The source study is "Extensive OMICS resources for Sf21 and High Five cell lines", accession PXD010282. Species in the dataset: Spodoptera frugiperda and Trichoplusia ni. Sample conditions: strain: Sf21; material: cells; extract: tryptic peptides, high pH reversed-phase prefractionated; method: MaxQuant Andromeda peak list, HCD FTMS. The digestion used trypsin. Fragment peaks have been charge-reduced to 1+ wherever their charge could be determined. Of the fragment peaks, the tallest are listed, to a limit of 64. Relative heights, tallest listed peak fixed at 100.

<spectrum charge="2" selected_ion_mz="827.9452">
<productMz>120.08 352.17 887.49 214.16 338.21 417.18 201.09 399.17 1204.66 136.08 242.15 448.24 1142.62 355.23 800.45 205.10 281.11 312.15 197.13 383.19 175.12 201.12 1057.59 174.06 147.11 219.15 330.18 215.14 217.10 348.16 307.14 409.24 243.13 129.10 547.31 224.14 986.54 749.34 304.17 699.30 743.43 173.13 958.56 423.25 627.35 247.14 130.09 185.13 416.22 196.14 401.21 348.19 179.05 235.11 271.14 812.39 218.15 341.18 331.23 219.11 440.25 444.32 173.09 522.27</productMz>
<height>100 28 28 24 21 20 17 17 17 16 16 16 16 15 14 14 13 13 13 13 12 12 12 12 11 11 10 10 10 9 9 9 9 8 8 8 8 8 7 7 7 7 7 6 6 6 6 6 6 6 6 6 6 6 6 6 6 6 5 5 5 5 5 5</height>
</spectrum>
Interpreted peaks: 147.11 [y1] | 448.24 [y4] | 547.31 [y5] | 743.43 [y7] | 800.45 [y8] | 887.49 [y9] | 986.54 [y10] | 1057.59 [y11] | 1204.66 [y12] | 205.10 [b2] | 352.17 [b3] | 129.10 [y1-H2O] | 130.09 [y1-NH3] | 304.17 [int. GFV] | 341.18 [int. VSGP] | 120.08 [imm. F]
Candidates:
  FGFVFAVSGPVVTAEK (prob. 0.98)
Mods: none
Elemental formula: C80H119N17O21
Calculated monoisotopic mass: 1653.8766 Da
Explained intensity: 38%
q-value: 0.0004
Neutral mass: 1653.876 Da